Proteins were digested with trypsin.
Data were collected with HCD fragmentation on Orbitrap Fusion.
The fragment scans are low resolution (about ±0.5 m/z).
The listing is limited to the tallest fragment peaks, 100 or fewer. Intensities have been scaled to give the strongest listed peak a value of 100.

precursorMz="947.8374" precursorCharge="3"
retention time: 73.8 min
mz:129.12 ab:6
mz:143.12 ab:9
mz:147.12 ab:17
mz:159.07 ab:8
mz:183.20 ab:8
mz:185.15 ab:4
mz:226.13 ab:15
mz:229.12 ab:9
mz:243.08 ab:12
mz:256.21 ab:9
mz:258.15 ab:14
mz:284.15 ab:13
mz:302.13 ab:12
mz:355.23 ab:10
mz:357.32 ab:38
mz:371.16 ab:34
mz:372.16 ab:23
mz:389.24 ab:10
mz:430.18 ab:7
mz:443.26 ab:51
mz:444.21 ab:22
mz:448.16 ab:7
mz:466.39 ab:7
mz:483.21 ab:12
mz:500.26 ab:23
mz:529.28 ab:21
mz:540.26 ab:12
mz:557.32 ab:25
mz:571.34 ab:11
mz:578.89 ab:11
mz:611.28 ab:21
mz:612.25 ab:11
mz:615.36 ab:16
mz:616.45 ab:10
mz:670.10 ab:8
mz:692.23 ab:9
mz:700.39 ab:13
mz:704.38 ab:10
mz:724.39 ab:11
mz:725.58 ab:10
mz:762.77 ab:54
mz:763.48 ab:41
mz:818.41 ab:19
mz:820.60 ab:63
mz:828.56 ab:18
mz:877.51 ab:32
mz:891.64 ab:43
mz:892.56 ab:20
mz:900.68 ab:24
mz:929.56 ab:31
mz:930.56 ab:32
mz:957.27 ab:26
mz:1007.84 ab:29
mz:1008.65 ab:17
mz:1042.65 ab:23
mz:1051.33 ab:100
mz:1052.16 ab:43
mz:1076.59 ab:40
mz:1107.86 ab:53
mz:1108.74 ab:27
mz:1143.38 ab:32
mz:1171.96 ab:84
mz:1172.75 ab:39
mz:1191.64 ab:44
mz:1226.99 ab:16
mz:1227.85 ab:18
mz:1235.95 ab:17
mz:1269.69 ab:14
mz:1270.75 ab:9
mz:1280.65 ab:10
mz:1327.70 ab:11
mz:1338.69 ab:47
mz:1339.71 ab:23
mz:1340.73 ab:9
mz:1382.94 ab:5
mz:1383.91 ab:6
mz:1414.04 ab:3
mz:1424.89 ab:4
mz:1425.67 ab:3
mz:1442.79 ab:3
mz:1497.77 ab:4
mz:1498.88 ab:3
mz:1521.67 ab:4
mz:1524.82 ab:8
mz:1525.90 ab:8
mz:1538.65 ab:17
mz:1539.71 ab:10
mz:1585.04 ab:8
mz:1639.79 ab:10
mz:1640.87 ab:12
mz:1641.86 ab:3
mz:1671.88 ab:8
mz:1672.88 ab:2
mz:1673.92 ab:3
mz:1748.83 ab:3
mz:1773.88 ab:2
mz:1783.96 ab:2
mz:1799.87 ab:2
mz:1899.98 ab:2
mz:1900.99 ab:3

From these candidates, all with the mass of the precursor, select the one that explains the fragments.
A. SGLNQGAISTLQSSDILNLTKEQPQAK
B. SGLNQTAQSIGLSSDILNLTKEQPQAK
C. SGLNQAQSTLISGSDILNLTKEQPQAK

A
The b and y ions that match come to 27 for A, 21 for B and 20 for C.

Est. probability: 99%
Fragment ions: 129.12 = y1-H2O | 147.12 = y1 | 258.15 = b3 | 355.23 = b4-NH3 | 443.26 = y4 | 483.21 = b5-NH3 | 500.26 = b5 | 529.28 = a6 or y14 3+ | 540.26 = b6-NH3 | 557.32 = b6 | 571.34 = y5 | 578.89 = y10 2+ | 611.28 = b7-NH3 | 612.25 = b7-NH3 iso1 | 692.23 = y12 2+ | 700.39 = y6 | 724.39 = b8-NH3 | 762.77 = y21 3+ | 828.56 = y7 or b9 | 891.64 = b18-H2O 2+ or y16-H2O 2+ | 900.68 = y16 2+ or b18 2+ | 929.56 = y8 or b10 | 957.27 = y17 2+ or b19 2+ | 1007.84 = y18 2+ or b20 2+ | 1042.65 = y9 or b11 | 1051.33 = y19 2+ | 1107.86 = y20 2+ | 1143.38 = y21 2+ | 1171.96 = y22 2+ | 1235.95 = y23 2+ | 1269.69 = y11 | 1270.75 = y11 iso1 | 1327.70 = b14-NH3 | 1382.94 = y12 | 1442.79 = b15-NH3 | 1497.77 = y13 | 1498.88 = y13 iso1 | 1585.04 = y14 | 1671.88 = y15 | 1672.88 = y15 iso1